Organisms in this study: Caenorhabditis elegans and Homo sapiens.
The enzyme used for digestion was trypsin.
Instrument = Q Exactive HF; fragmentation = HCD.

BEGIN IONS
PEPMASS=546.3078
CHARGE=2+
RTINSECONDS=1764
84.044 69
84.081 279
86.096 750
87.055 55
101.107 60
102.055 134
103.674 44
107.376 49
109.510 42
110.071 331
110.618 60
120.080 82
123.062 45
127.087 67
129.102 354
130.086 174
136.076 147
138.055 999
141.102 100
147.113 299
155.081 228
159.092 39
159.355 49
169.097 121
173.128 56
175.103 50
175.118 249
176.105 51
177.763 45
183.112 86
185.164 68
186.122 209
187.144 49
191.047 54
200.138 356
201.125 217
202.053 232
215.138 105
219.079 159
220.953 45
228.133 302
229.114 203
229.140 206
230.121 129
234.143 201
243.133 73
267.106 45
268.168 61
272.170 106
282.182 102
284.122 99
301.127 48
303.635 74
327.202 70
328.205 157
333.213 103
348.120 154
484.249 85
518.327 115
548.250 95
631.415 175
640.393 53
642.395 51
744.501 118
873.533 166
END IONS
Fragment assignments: Imm-E-18 = 84.044 | Imm-K-17 = 84.081 | Imm-L/I = 86.096 | Imm-K = 101.107 | Imm-E = 102.055 | y1-18 = 129.102 | y1-17 = 130.086 | y1 = 147.113 | b2-64 = 155.081 | b2 = 219.079 | y2 = 234.143 | b3-64 = 284.122 | y3 = 333.213 | b3 = 348.120 | y4 = 518.327 | y5 = 631.415 | y6 = 744.501 | y7 = 873.533
Sequences that fit: {"AM(ox)ELLK(cam)VSK": "90%"}
Modified residues: oxidation on M2 and carbamidomethylation on K6
Molecular formula: C47H86N12O15S
Error: -4.2 ppm
Matched intensity: 38%
Cleavages seen: 7 of 8
Species: Homo sapiens
Measured neutral mass: 1090.601 Da